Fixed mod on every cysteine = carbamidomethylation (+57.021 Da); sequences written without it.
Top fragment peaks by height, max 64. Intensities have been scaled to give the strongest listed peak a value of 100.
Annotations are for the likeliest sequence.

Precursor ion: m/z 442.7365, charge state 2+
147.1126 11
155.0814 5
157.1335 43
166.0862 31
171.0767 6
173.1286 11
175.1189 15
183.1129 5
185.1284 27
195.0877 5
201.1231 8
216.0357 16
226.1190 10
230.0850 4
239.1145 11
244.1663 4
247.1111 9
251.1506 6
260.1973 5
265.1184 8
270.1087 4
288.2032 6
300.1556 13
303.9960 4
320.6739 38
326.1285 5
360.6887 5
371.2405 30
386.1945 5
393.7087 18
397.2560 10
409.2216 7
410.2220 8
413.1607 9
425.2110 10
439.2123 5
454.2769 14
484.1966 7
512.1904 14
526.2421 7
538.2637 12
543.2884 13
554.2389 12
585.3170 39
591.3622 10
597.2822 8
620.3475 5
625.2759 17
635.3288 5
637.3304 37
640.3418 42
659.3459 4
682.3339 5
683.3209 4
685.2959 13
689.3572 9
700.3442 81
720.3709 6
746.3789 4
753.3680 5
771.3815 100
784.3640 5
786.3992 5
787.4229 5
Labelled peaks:
m/z 147.1126: y1
m/z 260.1973: y2
m/z 397.2560: y3
m/z 454.2769: y4
m/z 585.3170: y5
m/z 700.3442: y6
m/z 771.3815: y7
m/z 386.1945: y7^2
m/z 185.1284: b2
m/z 300.1556: b3
m/z 625.2759: b6
m/z 682.3339: y6-H2O
m/z 683.3209: y6-NH3
m/z 753.3680: y7-H2O
m/z 157.1335: a2
m/z 597.2822: a6
m/z 195.0877: int GH
m/z 251.1506: int HL
m/z 326.1285: int MGH
m/z 439.2123: int MGHL
Interpretation: IADMGHLK (prob. 99%)
Modified residues: none; Monoisotopic mass: 883.4586 Da; Explained intensity: 45%; Backbone bonds with an ion: 7 of 7; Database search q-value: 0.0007; From protein: Proliferating cell nuclear antigen (PCNA, Q3ZBW4); Protein positions: 241-248; Species: Bos taurus; Measured neutral mass: 883.458 Da; Residues the ladder does not order: none

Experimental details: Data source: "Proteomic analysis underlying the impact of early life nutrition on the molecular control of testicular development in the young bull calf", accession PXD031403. organism=Bos taurus. The sample: material: testes parenchyma. Enzymatic digestion was performed using trypsin. Instrument: Q Exactive, HCD.